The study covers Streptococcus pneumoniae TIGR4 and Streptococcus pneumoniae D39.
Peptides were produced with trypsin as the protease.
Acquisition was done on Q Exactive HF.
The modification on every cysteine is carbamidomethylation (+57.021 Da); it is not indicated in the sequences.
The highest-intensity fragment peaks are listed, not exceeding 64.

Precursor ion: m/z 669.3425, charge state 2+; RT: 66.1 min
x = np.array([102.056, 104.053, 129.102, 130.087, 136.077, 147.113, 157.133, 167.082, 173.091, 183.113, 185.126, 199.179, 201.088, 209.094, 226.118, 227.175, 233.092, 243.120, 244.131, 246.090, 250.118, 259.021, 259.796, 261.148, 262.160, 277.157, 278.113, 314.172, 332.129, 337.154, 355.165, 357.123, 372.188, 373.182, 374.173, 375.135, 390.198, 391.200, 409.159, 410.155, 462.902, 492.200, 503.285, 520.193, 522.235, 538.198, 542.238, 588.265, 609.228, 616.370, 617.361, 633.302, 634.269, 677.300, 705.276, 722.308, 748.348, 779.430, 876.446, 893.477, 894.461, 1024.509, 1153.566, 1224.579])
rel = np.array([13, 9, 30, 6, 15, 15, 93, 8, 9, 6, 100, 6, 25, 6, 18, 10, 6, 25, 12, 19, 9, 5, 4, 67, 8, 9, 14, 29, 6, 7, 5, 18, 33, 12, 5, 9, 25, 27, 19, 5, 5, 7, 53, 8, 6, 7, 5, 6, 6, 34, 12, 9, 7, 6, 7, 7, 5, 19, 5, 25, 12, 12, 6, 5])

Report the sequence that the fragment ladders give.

The precursor ion at m/z 669.3425 carries charge 2+, so its neutral mass is 1336.670 Da.

Starting from water plus a proton (19.018), the y series reads from the C-terminus:
y1 147.113: +128.095 = K
y3 390.198: +243.085 = a gap consistent with D + Q, or E + N, or G + W
y4 503.285: +113.087 = L/I
y5 616.370: +113.085 = L/I
y6 779.430: +163.060 = Y
y7 893.477: +114.047 = N
y8 1024.509: +131.032 = M
y9 1153.566: +129.057 = E
The last y ion falls 184.11 short of MH+, which corresponds to a gap consistent with A + L/I

The b series is read from the N-terminus and starts from a proton (1.007):
b2 185.126: +184.119 = a gap consistent with A + L/I
b3 314.172: +129.046 = E
b? 722.308: +408.136 = a gap of unknown composition

From these steps alone: [gap 184.119]EMNYLL[gap 243.085]K. Leu and Ile weigh the same, so both are written L.

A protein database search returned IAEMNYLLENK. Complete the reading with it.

IA accounts for the 184.119 gap (calc. 184.121).
EN accounts for the 243.085 gap (calc. 243.086).
Its calculated mass is 1336.670 Da, and the precursor gives 1336.670.

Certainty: secure
Annotated peaks: {"102.06": "Imm-E", "104.05": "Imm-M", "129.10": "y1-H2O", "130.09": "y1-NH3", "136.08": "Imm-Y", "147.11": "y1", "157.13": "a2", "173.09": "int(AE-CO)", "185.13": "b2", "199.18": "int(LL-CO)", "201.09": "int(AE)", "227.18": "int(LL)", "244.13": "y2-NH3", "246.09": "int(MN)", "250.12": "int(NY-CO)", "277.16": "int(YL)", "278.11": "int(NY)", "314.17": "b3", "332.13": "int(AEM)", "357.12": "int(EMN-H2O)", "372.19": "y3-H2O", "375.14": "int(EMN)", "390.20": "y3", "391.20": "int(NYL)", "503.29": "y4", "522.24": "int(MNYL)", "538.20": "int(EMNY)", "542.24": "b5-NH3", "616.37": "y5", "722.31": "b6", "779.43": "y6", "876.45": "y7-NH3", "893.48": "y7", "1024.51": "y8", "1153.57": "y9", "1224.58": "y10"}